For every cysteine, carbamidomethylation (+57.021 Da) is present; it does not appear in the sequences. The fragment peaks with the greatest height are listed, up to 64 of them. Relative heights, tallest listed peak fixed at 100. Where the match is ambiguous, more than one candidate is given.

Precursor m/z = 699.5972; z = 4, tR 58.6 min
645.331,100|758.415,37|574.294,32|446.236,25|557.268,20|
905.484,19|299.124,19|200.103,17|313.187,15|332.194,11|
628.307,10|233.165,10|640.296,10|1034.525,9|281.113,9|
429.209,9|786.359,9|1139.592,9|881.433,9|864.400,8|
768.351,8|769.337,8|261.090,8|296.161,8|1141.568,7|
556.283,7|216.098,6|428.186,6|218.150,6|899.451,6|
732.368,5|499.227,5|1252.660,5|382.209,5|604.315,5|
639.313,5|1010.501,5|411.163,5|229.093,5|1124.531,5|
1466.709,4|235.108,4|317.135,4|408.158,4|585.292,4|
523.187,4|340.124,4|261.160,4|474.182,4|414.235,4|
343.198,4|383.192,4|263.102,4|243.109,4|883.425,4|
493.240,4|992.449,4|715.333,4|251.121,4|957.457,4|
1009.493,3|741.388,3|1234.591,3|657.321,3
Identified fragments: 218.15 = y2, 332.19 = y3, 446.24 = y4, 574.29 = y5, 645.33 = y6, 758.42 = y7, 905.48 = y8, 1034.53 = y9, 200.10 = b2, 313.19 = b3, 657.32 = b6, 786.36 = b7, 899.45 = b8, 881.43 = b15²⁺, 429.21 = y4-NH3, 557.27 = y5-NH3, 628.31 = y6-NH3, 741.39 = y7-NH3, 296.16 = b3-NH3, 382.21 = b4-H2O, 383.19 = b4-NH3, 639.31 = b6-H2O, 640.30 = b6-NH3, 768.35 = b7-H2O, 769.34 = b7-NH3, 1009.49 = b9-H2O, 1124.53 = b10-NH3, 1466.71 = b13-NH3, 216.10 = int SQ, 229.09 = int NN, 233.17 = int FL-CO, 235.11 = int DF-CO, 243.11 = int QN, 261.09 = int ME, 261.16 = int FL, 263.10 = int DF, 343.20 = int KVD, 408.16 = int FME, 428.19 = int AQNN, 474.18 = int SQEE, 523.19 = int DFME
Best hit: QALSQEEIQNKVDFMEFLAQNNAK
Certainty: 99%
Mods: none
Share of listed intensity explained: 78%
Bonds covered: 13 of 23
From protein: CagA (cagA, Q6VRJ6)
Position in protein: 390-413
Organism: Helicobacter pylori
Observed mass: 2794.360 Da

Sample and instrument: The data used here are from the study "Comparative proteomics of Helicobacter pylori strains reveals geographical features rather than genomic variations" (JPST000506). Conditions of this sample: organism: Helicobacter pylori. Protein cleavage by trypsin.